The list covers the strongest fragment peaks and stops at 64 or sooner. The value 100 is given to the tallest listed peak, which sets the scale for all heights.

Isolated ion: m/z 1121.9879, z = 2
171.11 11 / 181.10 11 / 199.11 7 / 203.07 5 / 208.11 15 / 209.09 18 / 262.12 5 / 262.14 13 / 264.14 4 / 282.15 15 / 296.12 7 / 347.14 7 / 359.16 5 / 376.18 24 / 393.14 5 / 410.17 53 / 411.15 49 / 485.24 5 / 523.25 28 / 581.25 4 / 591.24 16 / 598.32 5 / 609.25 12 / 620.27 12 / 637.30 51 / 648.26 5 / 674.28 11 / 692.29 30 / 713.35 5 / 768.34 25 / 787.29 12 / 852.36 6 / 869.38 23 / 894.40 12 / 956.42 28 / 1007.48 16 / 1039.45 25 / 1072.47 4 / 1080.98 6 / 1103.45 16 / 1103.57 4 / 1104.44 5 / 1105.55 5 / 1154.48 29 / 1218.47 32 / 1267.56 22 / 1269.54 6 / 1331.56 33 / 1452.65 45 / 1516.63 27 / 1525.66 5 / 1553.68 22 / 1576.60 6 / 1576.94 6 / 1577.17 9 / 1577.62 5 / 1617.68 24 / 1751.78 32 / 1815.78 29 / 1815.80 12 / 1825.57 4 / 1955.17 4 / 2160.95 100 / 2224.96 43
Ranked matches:
1. QPSDPTTGQIDM[Oxidation]STMNFNDK	99%
Modified residues: oxidation on M12
Molecular formula: C91H143N25O37S2
Monoisotopic mass: 2241.9518 Da
Intensity explained: 64%
Cleavages seen: 13 of 19
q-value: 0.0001
Order not shown by the fragments: Q1-D4, P5-T6, G8-Q9, D19-K20
Fragment annotation: 171.11 internal PT-CO, 181.10 internal PT-H2O, 199.11 internal PT, 203.07 internal SD, 208.11 b2-H2O, 209.09 b2-NH3, 262.12 internal NF, 262.14 y2, 296.12 b3-NH3, 359.16 y3-NH3, 376.18 y3, 410.17 b4-H2O, 411.15 b4-NH3, 485.24 internal PTTGQ, 523.25 y4, 598.32 internal PTTGQI, 609.25 b6-NH3, 620.27 y5-NH3, 637.30 y5, 768.34 y6, 852.36 y7-NH3, 869.38 y7, 894.40 b9-H2O, 956.42 y8, 1007.48 b10-H2O, 1039.45 y9-CH4SO, 1103.45 y9, 1154.48 y10-CH4SO, 1218.47 y10, 1267.56 y11-CH4SO, 1269.54 b12-H2O, 1331.56 y11, 1452.65 y13-CH4SO, 1516.63 y13, 1617.68 y14, 1815.80 y16

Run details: Conditions of this sample: organism: Treponema phagedenis; material: cell pellet. The peptides result from digestion with trypsin. MS instrument: Q Exactive.